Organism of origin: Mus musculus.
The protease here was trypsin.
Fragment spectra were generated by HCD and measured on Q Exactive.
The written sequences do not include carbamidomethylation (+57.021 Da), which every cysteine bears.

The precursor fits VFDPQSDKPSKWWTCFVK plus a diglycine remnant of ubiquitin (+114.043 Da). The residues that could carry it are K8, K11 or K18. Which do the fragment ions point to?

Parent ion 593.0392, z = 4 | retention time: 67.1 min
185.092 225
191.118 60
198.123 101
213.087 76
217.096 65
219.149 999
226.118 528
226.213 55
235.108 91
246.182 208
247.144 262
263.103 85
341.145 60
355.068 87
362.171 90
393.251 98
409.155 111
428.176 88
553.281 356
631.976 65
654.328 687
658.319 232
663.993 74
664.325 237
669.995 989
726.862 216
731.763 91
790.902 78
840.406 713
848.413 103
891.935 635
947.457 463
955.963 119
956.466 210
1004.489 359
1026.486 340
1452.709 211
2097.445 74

With the modification on K11 there is a fit to y10++ at 726.862 and y10+ at 1452.709; with it on K8 there is not. Checked against y4+ at 553.281, y5+ at 654.328 and y6+ at 840.406: K11 fits, no fit for K18. K11 bears the modification, and the peptide is VFDPQSDKPSK[+114.0429]WWTCFVK.

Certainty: near certain, 98%
Peak identities:
246.182 → y2+
393.251 → y3+
553.281 → y4+
654.328 → y5+
840.406 → y6+
1026.486 → y7+
1452.709 → y10+
726.862 → y10++
790.902 → y11++
848.413 → y12++
891.935 → y13++
955.963 → y14++
1004.489 → y15++
669.995 → y15+++
247.144 → b2+
362.171 → b3+
947.457 → y14-NH3++
219.149 → a2+
185.092 → PS internal
198.123 → PQ-CO internal
213.087 → DP internal
226.118 → PQ internal
235.108 → FD-CO internal
263.103 → FD internal
341.145 → DPQ internal
409.155 → TCF internal
428.176 → DPQS internal
956.466 → y14++ iso1